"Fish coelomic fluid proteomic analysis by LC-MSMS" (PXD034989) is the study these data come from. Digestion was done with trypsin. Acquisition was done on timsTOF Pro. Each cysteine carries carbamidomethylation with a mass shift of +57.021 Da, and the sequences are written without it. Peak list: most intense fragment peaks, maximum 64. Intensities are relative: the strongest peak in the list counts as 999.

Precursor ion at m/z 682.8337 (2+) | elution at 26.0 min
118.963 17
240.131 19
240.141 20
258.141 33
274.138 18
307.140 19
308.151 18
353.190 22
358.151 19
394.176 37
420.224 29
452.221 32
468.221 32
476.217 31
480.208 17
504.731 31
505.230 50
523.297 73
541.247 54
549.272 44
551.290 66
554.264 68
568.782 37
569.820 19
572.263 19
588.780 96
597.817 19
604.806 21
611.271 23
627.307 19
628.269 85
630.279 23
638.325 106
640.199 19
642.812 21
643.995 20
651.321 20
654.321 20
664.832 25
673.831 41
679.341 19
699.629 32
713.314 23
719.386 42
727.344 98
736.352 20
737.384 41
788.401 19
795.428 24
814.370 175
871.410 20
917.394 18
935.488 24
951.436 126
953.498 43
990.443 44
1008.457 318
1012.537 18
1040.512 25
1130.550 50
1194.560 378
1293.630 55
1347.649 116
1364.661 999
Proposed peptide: AVSVGHSVSFSCK, probability 0.99
Mods: only the fixed ones | Molecular formula: C58H93N17O19S | Cleavages seen: 11 of 12 | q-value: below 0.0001 | Measured neutral mass: 1363.653 Da | Residues the ladder does not order: C12-K13
Fragment ions: b3-H2O (240.131) | b3 (258.141) | int(SVS) (274.138) | y2 (307.140) | y3 (394.176) | y8++ (476.217) | y9++ (504.731) | a6 (523.297) | y4 (541.247) | b6 (551.290) | y10++ (554.264) | y11-H2O++ (588.780) | y5 (628.269) | b7 (638.325) | precursor-H2O++ (673.831) | b8-H2O (719.386) | y6 (727.344) | b8 (737.384) | y7 (814.370) | y8 (951.436) | b10-H2O (953.498) | y9-H2O (990.443) | y9 (1008.457) | b11-H2O (1040.512) | y11 (1194.560) | y12 (1293.630) | precursor (1364.661)